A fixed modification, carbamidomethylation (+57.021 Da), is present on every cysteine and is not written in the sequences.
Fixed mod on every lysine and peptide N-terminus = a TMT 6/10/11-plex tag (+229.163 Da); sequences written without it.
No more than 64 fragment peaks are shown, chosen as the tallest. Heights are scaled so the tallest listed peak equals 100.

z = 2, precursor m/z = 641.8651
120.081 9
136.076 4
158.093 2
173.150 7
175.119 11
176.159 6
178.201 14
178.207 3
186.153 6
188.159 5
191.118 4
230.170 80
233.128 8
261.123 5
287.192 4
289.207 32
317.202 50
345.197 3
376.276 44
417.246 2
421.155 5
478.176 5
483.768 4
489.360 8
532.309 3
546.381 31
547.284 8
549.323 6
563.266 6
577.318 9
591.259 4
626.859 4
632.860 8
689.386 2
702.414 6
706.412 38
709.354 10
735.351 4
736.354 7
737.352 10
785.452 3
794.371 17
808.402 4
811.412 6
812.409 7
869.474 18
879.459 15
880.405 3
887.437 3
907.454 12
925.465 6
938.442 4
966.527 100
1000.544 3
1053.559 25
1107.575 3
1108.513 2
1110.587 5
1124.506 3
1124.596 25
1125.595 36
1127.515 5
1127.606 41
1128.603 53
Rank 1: SPYCGIK - confident, 99%
Elemental formula: C52[13C]8H97N11[15N]2O15S; Calculated monoisotopic mass: 1281.7157 Da; Precursor error: -0.0 ppm; Intensity explained: 60%; Backbone bonds with an ion: 6 of 6; Source protein: Lipoyl amidotransferase LIPT1, mitochondrial (Lipt1, Q8VCM4); Position in protein: 195-201; Protein's organism: Mus musculus
Marked peaks:
- 376.276: y1
- 489.360: y2
- 546.381: y3
- 706.412: y4
- 869.474: y5
- 966.527: y6
- 483.768: y6 2+
- 317.202: b1
- 577.318: b3
- 737.352: b4
- 794.371: b5
- 907.454: b6
- 689.386: y4-NH3
- 345.197: y4-NH3 2+
- 289.207: a1
- 549.323: a3
- 709.354: a4
- 879.459: a6
- 632.860: parent-H2O 2+
- 233.128: int(PY-CO)
- 261.123: int(PY)
- 421.155: int(PYC)
- 478.176: int(PYCG)
- 591.259: int(PYCGI)
- 136.076: imm. Y
- 230.170: intact tag

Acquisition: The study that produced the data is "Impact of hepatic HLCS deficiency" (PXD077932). The sample originates from Mus musculus. The sample: run type: fraction series; material: liver; genotype: Hlcs floxed; time: 24 h fasted; tmt mix: eGFP-injected control and iCre-injected Hlcs liver knockout; fraction: 7. The proteins underwent trypsin digestion. Precursors were fragmented using HCD; instrument: Orbitrap Fusion Lumos.